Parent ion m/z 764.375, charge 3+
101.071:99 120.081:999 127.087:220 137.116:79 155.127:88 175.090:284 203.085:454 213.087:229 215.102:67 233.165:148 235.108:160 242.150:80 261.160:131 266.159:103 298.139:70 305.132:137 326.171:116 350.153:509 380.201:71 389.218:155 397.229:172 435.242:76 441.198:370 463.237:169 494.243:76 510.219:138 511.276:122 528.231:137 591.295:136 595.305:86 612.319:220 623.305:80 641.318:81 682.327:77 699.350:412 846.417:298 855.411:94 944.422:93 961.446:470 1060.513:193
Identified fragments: y1 at 155.127, y3 at 397.229, y4 at 511.276, y5 at 612.319, y6 at 699.350, y7 at 846.417, y8 at 961.446, y9 at 1060.513, b2 at 203.085, b3 at 350.153, b4 at 463.237, b5 at 591.295, y1-H2O at 137.116, y2-NH3 at 266.159, y3-NH3 at 380.201, y4-NH3 at 494.243, y6-NH3 at 682.327, y8-NH3 at 944.422, a2 at 175.090, a4 at 435.242, int PD at 213.087, int VD at 215.102, int FL-CO at 233.165, int FS at 235.108, int LQ at 242.150, int FL at 261.160, int PDL at 326.171, int FLQ at 389.218, int PDLD at 441.198, int PDLDS at 528.231, int PDLDSL at 641.318, immonium Q at 101.071, immonium F at 120.081
Likeliest peptide: AMFLQPDLDSLVDFSTNNQK[Label:13C(6)15N(2)] - firm, 99%
Molecular formula: C94[13C]6H155N23[15N]2O34S
Calculated mass: 2290.1031 Da
Backbone bonds with an ion: 12 of 19
Protein match: Myb-binding protein 1A (MYBBP1A, Q9BQG0)
Residues: 412-431
Organism: Homo sapiens
Residues the ladder does not order: A1-M2, P6-L11, N18-Q19

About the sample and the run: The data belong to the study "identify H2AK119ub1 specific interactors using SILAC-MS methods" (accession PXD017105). Sample from Homo sapiens. Digestion was done with trypsin. Instrument: Q Exactive (fragmentation by HCD).